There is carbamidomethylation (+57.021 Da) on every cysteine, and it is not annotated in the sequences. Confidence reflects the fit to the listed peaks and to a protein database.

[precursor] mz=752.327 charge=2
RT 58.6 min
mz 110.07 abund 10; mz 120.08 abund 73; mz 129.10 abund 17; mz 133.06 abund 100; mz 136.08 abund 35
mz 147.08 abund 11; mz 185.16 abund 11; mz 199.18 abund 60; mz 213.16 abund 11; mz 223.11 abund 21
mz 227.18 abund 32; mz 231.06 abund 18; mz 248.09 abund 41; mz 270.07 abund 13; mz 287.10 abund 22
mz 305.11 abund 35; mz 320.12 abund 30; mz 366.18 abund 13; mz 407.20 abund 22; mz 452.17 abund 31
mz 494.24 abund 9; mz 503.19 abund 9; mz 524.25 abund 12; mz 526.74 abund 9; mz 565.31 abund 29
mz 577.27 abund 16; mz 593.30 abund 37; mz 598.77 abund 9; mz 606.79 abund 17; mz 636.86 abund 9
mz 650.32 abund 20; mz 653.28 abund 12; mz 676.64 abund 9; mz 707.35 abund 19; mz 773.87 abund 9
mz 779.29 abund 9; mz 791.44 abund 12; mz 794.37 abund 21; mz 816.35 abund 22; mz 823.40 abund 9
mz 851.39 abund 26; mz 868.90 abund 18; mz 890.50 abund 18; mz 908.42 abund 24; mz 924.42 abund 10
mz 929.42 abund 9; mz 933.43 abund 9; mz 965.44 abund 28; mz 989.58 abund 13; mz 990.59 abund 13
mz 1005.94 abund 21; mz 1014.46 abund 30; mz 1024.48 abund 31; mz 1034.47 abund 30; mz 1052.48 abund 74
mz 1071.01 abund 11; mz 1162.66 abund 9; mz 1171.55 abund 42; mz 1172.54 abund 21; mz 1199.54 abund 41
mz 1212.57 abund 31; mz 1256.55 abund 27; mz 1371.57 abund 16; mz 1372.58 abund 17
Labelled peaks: 120.08 is F immonium, 133.06 is y1, 136.08 is Y immonium, 223.11 is a2, 231.06 is y2-NH3, 248.09 is y2, 287.10 is y3-H2O, 305.11 is y3, 320.12 is int FGD, 407.20 is b3, 452.17 is y4, 494.24 is b4, 526.74 is b12^2, 565.31 is a5, 593.30 is b5, 650.32 is b6, 707.35 is b7, 779.29 is y9-H2O, 794.37 is b8, 823.40 is a9, 851.39 is b9, 908.42 is b10, 965.44 is b11, 1024.48 is a12, 1034.47 is b12-H2O, 1052.48 is b12, 1171.55 is a13, 1199.54 is b13, 1256.55 is b14, 1371.57 is b15, 1372.58 is b15 M+1
What it could be:
#1 SYRSVGGSGGGSFGDN	0.99
PTMs: none | Elemental formula: C61H90N20O25 | Theoretical neutral mass: 1502.6386 Da | Share of listed intensity explained: 64% | Source protein: Prelamin-A/C (LMNA, P02545) | Species: Homo sapiens | Specificity: one end was not made by the enzyme | Order not shown by the fragments: S1-R3

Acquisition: Species listed for the study: Homo sapiens and Mus musculus. The digest was prepared with trypsin. Acquisition was done on Q Exactive.